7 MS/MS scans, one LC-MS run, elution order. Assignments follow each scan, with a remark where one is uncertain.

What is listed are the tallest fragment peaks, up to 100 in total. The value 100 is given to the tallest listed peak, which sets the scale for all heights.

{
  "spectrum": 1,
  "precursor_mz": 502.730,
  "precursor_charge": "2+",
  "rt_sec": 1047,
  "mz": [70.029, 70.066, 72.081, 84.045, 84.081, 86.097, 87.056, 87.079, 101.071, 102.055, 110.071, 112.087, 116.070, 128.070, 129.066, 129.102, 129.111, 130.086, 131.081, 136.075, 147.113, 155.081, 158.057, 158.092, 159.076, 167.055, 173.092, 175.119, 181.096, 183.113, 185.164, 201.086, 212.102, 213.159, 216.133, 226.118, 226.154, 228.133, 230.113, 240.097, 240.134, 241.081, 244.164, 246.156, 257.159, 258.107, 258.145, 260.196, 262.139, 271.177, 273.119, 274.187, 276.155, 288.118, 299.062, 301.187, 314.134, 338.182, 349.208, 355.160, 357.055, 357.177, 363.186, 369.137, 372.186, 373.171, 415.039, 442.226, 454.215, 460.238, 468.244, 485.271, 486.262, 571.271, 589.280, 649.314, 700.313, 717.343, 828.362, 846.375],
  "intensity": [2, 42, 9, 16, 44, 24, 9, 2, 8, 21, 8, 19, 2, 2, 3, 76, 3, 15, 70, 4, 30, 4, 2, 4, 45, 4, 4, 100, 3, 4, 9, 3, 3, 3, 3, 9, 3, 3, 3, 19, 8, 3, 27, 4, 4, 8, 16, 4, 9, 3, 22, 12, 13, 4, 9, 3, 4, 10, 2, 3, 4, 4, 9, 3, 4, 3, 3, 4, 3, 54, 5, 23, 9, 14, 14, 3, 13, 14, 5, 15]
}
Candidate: SAEQQ[Deamidated]PSEK
ID confidence: 99%
Theoretical neutral mass: 1003.4458 Da
Bonds covered: 7 of 8
Order not shown by the fragments: S1-A2
Assigned peaks: 70.066 imm P | 84.045 imm E-H2O | 84.081 imm K-NH3 | 101.071 imm Q | 102.055 imm E | 129.102 y_1-H2O | 130.086 y_1-NH3 | 131.081 a_2 | 147.113 y_1 | 159.076 b_2 | 258.145 y_2-H2O | 276.155 y_2 | 288.118 b_3 | 314.134 int Q[Deamidated]PS | 355.160 int QQ[Deamidated]P | 363.186 y_3 | 442.226 y_4-H2O | 460.238 y_4 | 571.271 y_5-H2O | 589.280 y_5 | 700.313 y_6-NH3 | 717.343 y_6 | 846.375 y_7

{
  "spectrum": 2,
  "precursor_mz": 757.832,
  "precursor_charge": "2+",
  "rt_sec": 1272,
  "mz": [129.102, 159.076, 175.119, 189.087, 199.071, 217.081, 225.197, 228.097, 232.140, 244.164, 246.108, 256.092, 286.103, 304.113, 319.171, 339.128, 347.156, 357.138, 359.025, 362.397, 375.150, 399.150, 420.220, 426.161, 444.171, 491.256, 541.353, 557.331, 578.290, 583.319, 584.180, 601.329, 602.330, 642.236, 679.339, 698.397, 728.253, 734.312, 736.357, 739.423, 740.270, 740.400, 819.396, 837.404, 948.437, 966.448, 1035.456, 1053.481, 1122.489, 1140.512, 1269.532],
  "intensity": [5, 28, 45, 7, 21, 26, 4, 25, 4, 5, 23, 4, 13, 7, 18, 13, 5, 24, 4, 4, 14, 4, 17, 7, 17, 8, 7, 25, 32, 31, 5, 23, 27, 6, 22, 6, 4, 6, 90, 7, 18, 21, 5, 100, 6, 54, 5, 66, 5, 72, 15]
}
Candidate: TGSESSQ[Deamidated]TGTSATSGR
ID confidence: 99%
Theoretical neutral mass: 1513.6492 Da
Bonds covered: 14 of 15
Order not shown by the fragments: T1-G2
Assigned peaks: 159.076 b_2 | 175.119 y_1 | 189.087 int TS | 199.071 int SE-H2O | 217.081 int SE | 228.097 b_3-H2O | 232.140 y_2 | 246.108 b_3 | 286.103 int SES-H2O | 304.113 int SES | 319.171 y_3 | 347.156 a_4 | 357.138 b_4-H2O | 375.150 b_4 | 420.220 y_4 | 444.171 b_5-H2O | 491.256 y_5 | 578.290 y_6 | 679.339 y_7 | 736.357 y_8 | 819.396 y_9-H2O | 837.404 y_9 | 948.437 y_10-H2O | 966.448 y_10 | 1053.481 y_11 | 1140.512 y_12

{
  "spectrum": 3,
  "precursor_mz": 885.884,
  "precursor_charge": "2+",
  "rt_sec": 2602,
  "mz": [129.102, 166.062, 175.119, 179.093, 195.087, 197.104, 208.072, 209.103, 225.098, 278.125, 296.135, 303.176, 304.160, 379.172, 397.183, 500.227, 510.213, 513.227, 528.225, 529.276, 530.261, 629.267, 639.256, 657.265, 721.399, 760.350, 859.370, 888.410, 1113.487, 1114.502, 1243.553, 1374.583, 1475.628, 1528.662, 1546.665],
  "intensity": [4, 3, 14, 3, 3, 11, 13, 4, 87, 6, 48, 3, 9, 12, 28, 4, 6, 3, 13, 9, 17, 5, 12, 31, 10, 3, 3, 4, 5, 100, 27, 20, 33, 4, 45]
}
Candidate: SHATMEPEQTEPEQ[Deamidated]R
ID confidence: 95%
Theoretical neutral mass: 1769.7526 Da
Bonds covered: 10 of 14
Order not shown by the fragments: S1-H2, P7-E8, T10-E11, P12-E13
Assigned peaks: 175.119 y_1 | 197.104 a_2 | 209.103 int HA | 225.098 b_2 | 278.125 b_3-H2O | 296.135 b_3 | 304.160 y_2 | 379.172 b_4-H2O | 397.183 b_4 | 500.227 y_8-H2O++ | 510.213 b_5-H2O | 513.227 y_4-NH3 | 528.225 b_5 | 530.261 y_4 | 629.267 a_6 | 639.256 b_6-H2O | 657.265 b_6 | 760.350 y_6 | 888.410 y_7 | 1114.502 y_9 | 1243.553 y_10 | 1374.583 y_11 | 1475.628 y_12 | 1528.662 y_13-H2O | 1546.665 y_13

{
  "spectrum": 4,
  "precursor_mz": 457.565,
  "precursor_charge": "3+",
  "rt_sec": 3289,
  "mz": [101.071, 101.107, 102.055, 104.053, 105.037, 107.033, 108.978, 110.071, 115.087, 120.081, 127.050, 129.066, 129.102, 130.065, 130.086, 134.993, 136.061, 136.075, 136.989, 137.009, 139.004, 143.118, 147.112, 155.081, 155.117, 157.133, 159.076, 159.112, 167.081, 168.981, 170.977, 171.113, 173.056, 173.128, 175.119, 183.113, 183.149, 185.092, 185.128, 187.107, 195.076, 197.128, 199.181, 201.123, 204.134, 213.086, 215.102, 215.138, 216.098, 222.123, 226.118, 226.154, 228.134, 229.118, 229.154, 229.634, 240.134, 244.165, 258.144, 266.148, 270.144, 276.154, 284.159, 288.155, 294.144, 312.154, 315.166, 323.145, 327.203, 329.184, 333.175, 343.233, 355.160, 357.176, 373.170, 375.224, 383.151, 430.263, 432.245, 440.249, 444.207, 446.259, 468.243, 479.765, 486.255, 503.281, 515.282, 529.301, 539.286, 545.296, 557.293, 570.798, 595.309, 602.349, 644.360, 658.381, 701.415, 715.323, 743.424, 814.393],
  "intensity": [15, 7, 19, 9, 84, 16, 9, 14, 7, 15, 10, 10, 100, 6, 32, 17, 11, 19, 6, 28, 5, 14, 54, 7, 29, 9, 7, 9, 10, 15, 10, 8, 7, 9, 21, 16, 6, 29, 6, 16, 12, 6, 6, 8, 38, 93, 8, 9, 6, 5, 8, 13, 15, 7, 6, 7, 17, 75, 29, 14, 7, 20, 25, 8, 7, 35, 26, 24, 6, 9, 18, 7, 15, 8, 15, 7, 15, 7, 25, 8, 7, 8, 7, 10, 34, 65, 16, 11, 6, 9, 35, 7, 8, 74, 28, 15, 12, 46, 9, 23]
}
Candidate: KEDIAVN[Ammonia-loss]GEVEGK
ID confidence: 70%
Could also be: something unlisted (30%)
Assigned peaks: 101.107 a_1 | 102.055 imm E | 129.102 y_1-H2O | 130.086 y_1-NH3 | 147.112 y_1 | 187.107 y_2-NH3 | 204.134 y_2 | 240.134 b_2-H2O | 258.144 b_2 | 270.144 b_5-H2O++ | 315.166 y_3-H2O | 333.175 y_3 | 355.160 b_3-H2O | 373.170 b_3 | 432.245 y_4 | 468.243 b_4-H2O | 486.255 b_4 | 539.286 b_5-H2O | 557.293 b_5 | 715.323 y_7 | 814.393 y_8

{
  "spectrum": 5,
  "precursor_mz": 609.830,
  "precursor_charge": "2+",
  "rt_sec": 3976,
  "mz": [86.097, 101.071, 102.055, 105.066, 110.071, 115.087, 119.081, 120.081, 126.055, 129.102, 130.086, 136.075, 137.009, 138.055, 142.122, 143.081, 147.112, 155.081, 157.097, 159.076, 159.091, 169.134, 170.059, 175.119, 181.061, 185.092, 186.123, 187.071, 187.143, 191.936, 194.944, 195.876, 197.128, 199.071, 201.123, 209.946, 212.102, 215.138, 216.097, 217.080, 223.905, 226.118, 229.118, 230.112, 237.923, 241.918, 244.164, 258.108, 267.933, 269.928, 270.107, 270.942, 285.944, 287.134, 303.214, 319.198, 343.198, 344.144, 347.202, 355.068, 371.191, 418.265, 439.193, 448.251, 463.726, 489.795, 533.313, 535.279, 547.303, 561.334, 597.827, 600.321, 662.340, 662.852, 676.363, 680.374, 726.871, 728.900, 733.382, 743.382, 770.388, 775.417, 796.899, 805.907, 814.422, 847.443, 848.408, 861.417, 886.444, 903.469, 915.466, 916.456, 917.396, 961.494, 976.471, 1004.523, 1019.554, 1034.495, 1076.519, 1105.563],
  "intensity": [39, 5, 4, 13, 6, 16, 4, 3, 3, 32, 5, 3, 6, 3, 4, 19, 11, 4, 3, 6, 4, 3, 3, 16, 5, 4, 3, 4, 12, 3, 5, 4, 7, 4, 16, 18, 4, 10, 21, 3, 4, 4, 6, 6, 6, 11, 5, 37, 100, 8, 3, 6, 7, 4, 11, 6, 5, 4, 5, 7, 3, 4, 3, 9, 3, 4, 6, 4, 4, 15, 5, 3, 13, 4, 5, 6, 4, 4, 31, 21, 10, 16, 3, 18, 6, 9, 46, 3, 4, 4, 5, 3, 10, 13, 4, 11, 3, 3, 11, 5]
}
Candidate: ITTQLDQ[Deamidated]VTAK
ID confidence: 99%
Theoretical neutral mass: 1217.6503 Da
Bonds covered: 9 of 10
Order not shown by the fragments: T9-A10
Assigned peaks: 86.097 imm L/I | 101.071 imm Q | 129.102 y_1-H2O | 130.086 y_1-NH3 | 147.112 y_1 | 187.143 a_2 | 197.128 b_2-H2O | 201.123 y_2-NH3 | 215.138 b_2 | 319.198 y_3 | 418.265 y_4 | 547.303 y_5 | 662.340 y_6 | 775.417 y_7 | 886.444 y_8-NH3 | 903.469 y_8 | 1004.523 y_9 | 1105.563 y_10

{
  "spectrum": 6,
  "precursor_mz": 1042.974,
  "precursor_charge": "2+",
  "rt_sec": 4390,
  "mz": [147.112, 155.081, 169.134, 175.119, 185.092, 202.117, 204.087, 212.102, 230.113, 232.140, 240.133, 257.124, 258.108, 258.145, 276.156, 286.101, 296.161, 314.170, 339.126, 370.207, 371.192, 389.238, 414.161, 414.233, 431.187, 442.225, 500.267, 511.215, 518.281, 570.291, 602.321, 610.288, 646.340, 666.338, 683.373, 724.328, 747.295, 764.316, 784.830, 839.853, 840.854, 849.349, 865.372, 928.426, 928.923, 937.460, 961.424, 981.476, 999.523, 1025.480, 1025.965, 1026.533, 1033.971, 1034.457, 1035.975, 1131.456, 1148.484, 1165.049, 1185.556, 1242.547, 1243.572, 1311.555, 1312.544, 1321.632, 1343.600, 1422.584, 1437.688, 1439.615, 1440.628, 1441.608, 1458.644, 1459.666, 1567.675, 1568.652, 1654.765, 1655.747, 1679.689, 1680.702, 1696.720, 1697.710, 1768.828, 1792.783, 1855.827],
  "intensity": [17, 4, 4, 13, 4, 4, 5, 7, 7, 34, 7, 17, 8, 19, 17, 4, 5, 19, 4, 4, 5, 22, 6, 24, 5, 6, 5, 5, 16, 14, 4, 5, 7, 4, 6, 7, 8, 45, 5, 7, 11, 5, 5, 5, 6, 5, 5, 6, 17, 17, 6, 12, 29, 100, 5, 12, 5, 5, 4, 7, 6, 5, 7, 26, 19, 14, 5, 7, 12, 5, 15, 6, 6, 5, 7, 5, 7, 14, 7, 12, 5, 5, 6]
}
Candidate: QTSGGPVDTGPEYQQELEK plus a sodium ion in place of a proton (+21.982 Da), site not determined
ID confidence: 90%
Assigned peaks: 147.112 y_1 | 155.081 int GP | 202.117 a_2 | 212.102 b_2-H2O | 230.113 b_2 | 257.124 int QQ | 258.108 int QE | 258.145 y_2-H2O | 276.156 y_2 | 371.192 int QEL | 389.238 y_3 | 414.161 b_5-NH3 | 431.187 b_5 | 500.267 y_4-H2O | 511.215 b_6-NH3 | 518.281 y_4 | 610.288 b_7-NH3 | 646.340 y_5 | 724.328 b_8-H2O | 928.426 y_17++ | 928.923 y_17++ M+1 | 937.460 y_7 | 1033.971 parent-H2O++ | 1034.457 parent-NH3++ | 1131.456 b_12-NH3 | 1148.484 b_12 | 1185.556 y_9 | 1242.547 y_10 | 1311.555 b_13 | 1343.600 y_11 | 1422.584 b_14-NH3 | 1439.615 b_14 | 1440.628 y_12-H2O | 1441.608 y_12-NH3 | 1458.644 y_12 | 1567.675 b_15 | 1654.765 y_14 | 1679.689 b_16-NH3 | 1680.702 b_16-NH3 M+1 | 1696.720 b_16 | 1697.710 b_16 M+1 | 1768.828 y_16 | 1792.783 b_17-NH3 | 1855.827 y_17

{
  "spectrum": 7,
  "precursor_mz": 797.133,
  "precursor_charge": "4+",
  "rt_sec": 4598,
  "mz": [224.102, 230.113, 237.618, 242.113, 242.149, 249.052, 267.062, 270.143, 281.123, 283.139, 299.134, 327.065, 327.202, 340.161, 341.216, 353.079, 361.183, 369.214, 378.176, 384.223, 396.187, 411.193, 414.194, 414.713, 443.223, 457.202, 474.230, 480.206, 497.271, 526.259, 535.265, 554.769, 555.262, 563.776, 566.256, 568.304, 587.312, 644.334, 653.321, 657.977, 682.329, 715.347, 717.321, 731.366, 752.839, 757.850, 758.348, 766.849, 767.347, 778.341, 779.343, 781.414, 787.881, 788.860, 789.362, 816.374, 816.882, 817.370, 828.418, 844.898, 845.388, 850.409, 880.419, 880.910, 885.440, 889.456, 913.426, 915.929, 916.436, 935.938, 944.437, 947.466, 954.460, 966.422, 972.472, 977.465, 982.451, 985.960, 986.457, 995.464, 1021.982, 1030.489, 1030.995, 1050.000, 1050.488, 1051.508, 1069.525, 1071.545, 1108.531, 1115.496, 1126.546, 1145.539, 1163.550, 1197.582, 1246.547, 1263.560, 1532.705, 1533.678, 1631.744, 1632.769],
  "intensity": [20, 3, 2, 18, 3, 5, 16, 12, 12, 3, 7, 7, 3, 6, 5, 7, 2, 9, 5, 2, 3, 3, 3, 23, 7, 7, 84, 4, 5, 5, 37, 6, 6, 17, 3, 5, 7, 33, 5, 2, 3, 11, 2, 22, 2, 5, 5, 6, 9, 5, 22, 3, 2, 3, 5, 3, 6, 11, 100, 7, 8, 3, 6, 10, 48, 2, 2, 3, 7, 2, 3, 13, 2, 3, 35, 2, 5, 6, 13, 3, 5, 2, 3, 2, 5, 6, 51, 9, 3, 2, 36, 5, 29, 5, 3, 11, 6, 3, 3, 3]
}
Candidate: GPSGPP[Oxidation]GPDGNKGEP[Oxidation]GVVGAAGTAGPSGPSGLP[Oxidation]GER
ID confidence: 70%
Could also be: something unlisted (30%)
Assigned peaks: 224.102 b_3-H2O | 230.113 int AGT | 237.618 y_4++ | 242.113 b_3 | 270.143 int P[Oxidation]GV | 281.123 b_4-H2O | 299.134 b_4 | 327.202 int VVGA | 361.183 y_3 | 369.214 int P[Oxidation]GVV | 378.176 b_5-H2O | 396.187 b_5 | 414.713 y_8++ | 443.223 y_9++ | 457.202 y_4-NH3 | 474.230 y_4 | 480.206 int PP[Oxidation]GPD | 497.271 int P[Oxidation]GVVGA | 526.259 y_11-H2O++ | 535.265 y_11++ | 554.769 y_12-H2O++ | 555.262 y_12-NH3++ | 563.776 y_12++ | 566.256 b_7 | 587.312 y_5 | 644.334 y_6 | 717.321 b_16++ | 731.366 y_7 | 757.850 b_17-H2O++ | 758.348 b_17-H2O++ M+1 | 766.849 b_17++ | 767.347 b_17++ M+1 | 778.341 b_9 | 828.418 y_8 | 844.898 b_19++ | 880.419 b_20++ | 885.440 y_9 | 915.929 b_21++ | 935.938 b_22-NH3++ | 944.437 b_22++ | 954.460 y_10-H2O | 972.472 y_10 | 985.960 b_23-H2O++ | 986.457 b_23-NH3++ | 1030.489 b_24++ | 1030.995 b_24++ M+1 | 1050.000 b_25-H2O++ | 1050.488 b_25-NH3++ | 1051.508 y_11-H2O | 1069.525 y_11 | 1108.531 y_12-H2O | 1126.546 y_12 | 1197.582 y_13 | 1263.560 b_14 | 1532.705 b_17

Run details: The study covers Macaca mulatta and Rattus norvegicus. The sample: material: dorsolateral prefrontal cortex; time: 15.5 years of age; age group: young; extract: heat-stable fraction, total lysate (unenriched). The protease here was trypsin. Instrument: Q Exactive.